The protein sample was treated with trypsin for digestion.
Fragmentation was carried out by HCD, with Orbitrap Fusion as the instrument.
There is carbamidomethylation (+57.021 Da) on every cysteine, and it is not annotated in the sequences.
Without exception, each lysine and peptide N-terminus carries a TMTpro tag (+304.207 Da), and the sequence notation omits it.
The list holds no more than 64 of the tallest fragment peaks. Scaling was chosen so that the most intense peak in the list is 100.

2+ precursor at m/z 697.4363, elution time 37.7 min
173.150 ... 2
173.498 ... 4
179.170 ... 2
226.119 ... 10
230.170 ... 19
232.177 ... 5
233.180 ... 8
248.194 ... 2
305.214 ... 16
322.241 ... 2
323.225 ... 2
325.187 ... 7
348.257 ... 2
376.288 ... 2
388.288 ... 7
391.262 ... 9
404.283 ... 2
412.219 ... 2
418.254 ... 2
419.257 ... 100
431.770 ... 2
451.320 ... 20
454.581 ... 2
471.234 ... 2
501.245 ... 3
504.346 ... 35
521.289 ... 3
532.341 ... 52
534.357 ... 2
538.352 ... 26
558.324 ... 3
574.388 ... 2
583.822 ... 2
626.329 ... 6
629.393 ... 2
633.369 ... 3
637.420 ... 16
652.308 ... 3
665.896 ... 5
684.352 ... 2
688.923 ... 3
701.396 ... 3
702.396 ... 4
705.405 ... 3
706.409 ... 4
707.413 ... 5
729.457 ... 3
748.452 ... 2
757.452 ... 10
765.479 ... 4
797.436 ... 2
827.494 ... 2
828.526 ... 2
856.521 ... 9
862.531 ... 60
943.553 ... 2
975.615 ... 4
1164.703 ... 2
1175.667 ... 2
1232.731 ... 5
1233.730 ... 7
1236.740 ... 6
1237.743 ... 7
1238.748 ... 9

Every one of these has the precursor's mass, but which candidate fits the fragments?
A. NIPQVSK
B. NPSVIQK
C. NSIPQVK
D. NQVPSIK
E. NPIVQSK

Answer A: NIPQVSK. b and y ion matches: 13 for A, 4 for B, 4 for C, 4 for D and 8 for E.

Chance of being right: 99%
Assignments:
* 451.320 = y(1)
* 538.352 = y(2)
* 637.420 = y(3)
* 765.479 = y(4)
* 862.531 = y(5)
* 431.770 = y(5)^2+
* 975.615 = y(6)
* 419.257 = b(1)
* 532.341 = b(2)
* 629.393 = b(3)
* 757.452 = b(4)
* 856.521 = b(5)
* 943.553 = b(6)
* 748.452 = y(4)-NH3
* 391.262 = a(1)
* 504.346 = a(2)
* 729.457 = a(4)
* 828.526 = a(5)
* 688.923 = precursor-NH3^2+
* 226.119 = internal PQ
* 325.187 = internal PQV
* 412.219 = internal PQVS
* 305.214 = tag ion